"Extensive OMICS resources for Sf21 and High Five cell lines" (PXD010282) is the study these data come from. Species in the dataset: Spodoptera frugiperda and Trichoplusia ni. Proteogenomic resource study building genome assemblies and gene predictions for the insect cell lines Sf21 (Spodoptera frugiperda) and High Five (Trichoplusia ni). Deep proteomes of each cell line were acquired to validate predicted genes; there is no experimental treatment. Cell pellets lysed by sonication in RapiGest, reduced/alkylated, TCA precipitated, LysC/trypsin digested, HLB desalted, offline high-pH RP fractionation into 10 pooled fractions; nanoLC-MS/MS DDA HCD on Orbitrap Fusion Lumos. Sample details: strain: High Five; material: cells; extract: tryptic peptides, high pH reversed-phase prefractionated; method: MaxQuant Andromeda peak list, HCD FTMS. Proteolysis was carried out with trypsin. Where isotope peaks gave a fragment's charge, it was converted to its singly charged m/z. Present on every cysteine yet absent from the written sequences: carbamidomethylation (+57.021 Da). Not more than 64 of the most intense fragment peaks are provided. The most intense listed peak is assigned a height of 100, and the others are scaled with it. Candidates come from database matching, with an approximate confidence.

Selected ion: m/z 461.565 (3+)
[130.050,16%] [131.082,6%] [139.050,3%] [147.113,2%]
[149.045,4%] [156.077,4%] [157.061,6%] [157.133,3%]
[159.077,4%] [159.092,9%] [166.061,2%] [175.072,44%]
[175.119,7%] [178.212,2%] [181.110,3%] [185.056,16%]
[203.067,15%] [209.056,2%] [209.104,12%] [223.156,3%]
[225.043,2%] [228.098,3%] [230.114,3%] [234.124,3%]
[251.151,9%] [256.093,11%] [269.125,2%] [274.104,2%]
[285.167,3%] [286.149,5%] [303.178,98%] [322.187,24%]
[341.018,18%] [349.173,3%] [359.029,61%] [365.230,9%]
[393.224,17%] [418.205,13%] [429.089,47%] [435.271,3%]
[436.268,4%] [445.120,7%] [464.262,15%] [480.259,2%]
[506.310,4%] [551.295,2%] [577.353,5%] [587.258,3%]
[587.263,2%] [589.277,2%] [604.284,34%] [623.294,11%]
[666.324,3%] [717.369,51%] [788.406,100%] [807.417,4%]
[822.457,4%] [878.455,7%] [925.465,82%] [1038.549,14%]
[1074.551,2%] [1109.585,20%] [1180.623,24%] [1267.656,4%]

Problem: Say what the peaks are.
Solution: y1 +R at 175.119, y2 +Q at 303.178, y3 +D at 418.205, y4 +W at 604.284, y5 +L at 717.369, y6 +A at 788.406, y7 +H at 925.465, y8 +L at 1038.549, y9 +A at 1109.585, y10 +A at 1180.623, y11 +S at 1267.656, b2 +DS at 203.067, b3 +A at 274.104, b7 at 666.324, y2-H2O at 285.167, y2-NH3 at 286.149, y4-NH3 at 587.258, b2-H2O at 185.056, b3-H2O at 256.093, a2 at 175.072, internal SA-CO at 131.082, internal SA at 159.077, internal HA-CO at 181.110, internal HA at 209.104, internal LH-CO at 223.156, internal SAA at 230.114, internal LH at 251.151, internal ALH at 322.187, internal AALH at 393.224, internal LHAL at 435.271, imm. W at 159.092

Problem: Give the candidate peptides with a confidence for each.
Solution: DSAALHALWDQR
Certainty: near certain